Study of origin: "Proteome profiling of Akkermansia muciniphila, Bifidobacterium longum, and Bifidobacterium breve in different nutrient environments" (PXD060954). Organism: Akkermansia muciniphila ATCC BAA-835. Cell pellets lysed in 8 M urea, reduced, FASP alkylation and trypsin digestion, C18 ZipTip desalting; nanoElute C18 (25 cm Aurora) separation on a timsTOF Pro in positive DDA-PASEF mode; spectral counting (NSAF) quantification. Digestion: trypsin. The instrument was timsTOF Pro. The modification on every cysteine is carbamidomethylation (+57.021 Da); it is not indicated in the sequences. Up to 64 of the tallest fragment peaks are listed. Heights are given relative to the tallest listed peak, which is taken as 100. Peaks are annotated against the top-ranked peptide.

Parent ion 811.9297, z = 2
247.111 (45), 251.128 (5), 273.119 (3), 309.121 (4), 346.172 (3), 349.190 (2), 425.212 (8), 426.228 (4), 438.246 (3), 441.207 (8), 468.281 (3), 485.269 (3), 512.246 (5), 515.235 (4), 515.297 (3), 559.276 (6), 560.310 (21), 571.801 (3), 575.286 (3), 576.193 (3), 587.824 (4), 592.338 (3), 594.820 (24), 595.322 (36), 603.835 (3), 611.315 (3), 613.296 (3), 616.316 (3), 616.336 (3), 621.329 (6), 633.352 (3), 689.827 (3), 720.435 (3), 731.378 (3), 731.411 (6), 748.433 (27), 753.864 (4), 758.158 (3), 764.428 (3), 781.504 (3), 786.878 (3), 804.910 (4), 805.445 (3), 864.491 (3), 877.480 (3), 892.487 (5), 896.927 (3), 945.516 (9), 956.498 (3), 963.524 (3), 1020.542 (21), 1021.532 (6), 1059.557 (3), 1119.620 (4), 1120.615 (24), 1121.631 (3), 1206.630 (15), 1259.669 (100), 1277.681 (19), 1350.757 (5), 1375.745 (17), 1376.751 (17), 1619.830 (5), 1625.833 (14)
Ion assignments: 247.111 is y2, 273.119 is int(GSAG), 425.212 is b4, 468.281 is int(PLIGS), 720.435 is a7, 731.378 is y8, 731.411 is b7-NH3, 748.433 is b7, 805.445 is b8, 864.491 is a9, 892.487 is b9, 945.516 is b10-H2O, 963.524 is b10, 1020.542 is b11, 1119.620 is b12, 1206.630 is b13, 1259.669 is b14-H2O, 1277.681 is b14, 1376.751 is b15
Candidate: NPVNPLIGSAGVSAVPM
Probability: 0.98
Theoretical neutral mass: 1621.8498 Da; Precursor error: -3.0 ppm; Intensity explained: 52%; Cleavages seen: 10 of 16; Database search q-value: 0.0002; Observed mass: 1621.845 Da; Order not shown by the fragments: N1-N4, P5-I7, P16-M17